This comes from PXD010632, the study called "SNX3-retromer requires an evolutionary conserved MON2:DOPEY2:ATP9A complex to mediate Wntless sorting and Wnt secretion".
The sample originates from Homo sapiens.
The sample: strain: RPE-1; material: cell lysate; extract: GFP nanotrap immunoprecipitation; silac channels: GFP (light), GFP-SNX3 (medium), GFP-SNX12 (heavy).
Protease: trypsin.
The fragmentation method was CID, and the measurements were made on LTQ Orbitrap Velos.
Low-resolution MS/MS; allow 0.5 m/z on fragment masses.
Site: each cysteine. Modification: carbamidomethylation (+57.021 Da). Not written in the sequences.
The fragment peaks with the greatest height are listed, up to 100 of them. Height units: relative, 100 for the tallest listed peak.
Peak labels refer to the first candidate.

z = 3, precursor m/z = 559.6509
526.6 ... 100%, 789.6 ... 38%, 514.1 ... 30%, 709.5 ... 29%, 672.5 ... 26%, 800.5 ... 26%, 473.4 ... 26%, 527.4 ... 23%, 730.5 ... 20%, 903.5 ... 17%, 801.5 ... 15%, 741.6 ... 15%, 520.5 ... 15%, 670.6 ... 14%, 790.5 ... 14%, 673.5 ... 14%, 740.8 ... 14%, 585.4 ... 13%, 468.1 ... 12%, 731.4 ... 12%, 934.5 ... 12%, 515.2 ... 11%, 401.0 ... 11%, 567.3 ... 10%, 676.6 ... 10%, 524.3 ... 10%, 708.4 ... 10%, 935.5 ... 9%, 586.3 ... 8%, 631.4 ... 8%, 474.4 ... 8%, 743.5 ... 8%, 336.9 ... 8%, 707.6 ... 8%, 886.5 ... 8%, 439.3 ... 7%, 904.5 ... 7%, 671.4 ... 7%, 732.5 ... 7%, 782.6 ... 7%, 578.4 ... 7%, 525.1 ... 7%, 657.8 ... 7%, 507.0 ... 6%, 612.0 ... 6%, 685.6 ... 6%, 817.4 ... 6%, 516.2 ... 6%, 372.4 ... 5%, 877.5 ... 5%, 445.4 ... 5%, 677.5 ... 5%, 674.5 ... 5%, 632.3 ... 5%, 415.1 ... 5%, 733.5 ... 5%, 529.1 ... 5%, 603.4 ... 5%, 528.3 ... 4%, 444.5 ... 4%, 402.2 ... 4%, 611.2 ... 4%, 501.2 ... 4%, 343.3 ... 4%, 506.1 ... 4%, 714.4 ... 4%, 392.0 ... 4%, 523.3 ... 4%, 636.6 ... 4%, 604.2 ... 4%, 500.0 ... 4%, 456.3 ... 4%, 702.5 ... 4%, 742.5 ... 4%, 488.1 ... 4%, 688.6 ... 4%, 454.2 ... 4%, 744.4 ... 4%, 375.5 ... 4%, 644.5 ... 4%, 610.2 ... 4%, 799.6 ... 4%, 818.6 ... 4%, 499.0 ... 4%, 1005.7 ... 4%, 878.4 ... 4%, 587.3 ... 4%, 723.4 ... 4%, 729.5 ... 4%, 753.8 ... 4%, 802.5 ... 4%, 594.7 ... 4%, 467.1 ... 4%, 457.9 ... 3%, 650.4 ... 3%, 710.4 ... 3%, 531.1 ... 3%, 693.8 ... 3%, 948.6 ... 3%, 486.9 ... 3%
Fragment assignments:
* 336.9 = y6++
* 401.0 = y8++
* 468.1 = b8++
* 526.6 = y14+++
* 567.3 = b5
* 585.4 = y5
* 672.5 = y6
* 673.5 = y6 13C
* 676.6 = y12++
* 730.5 = b6
* 731.4 = b6 13C
* 743.5 = y7
* 744.4 = y7 13C
* 789.6 = y14++
* 800.5 = y8
* 801.5 = y8 13C
* 877.5 = b7
* 878.4 = b7 13C
* 934.5 = b8
* 935.5 = b8 13C
ID: VPEIQYFGASALHIK(+4.03)
Confidence: very strong
Calculated monoisotopic mass: 1675.9235 Da
Matched intensity: 39%
Backbone bonds with an ion: 8 of 14
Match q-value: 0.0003
Organism: Homo sapiens